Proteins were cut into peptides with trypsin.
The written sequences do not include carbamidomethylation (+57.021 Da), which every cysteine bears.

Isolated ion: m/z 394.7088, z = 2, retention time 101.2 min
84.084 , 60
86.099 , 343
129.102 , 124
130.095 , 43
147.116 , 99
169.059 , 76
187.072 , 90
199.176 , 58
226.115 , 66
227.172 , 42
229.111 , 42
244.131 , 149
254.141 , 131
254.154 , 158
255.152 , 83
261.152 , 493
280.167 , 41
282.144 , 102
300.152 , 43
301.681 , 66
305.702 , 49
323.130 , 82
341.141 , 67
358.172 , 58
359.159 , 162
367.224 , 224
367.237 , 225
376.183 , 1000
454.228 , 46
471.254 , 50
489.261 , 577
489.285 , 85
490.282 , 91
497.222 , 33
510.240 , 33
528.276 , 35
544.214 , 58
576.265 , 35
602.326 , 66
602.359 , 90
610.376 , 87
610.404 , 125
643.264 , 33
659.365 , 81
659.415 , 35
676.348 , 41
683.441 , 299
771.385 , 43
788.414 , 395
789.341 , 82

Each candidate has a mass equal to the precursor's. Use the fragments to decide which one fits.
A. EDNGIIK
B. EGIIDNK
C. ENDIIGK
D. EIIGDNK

The answer is B, EGIIDNK. For the b and y ions, the match counts are 1 for A, 9 for B, 1 for C and 4 for D.

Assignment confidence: 0.98
Identified fragments: 376.183 [y3], 489.261 [y4], 261.152 [y2], 788.414 [precursor], 86.099 [imm. L/I], 359.159 [y3-NH3], 244.131 [y2-NH3], 129.102 [y1-H2O], 282.144 [b3-H2O], 187.072 [b2], 602.359 [y5], 659.365 [y6], 169.059 [b2-H2O], 301.681 [y5^2+], 358.172 [y3-H2O], 471.254 [y4-H2O], 300.152 [b3], 528.276 [b5]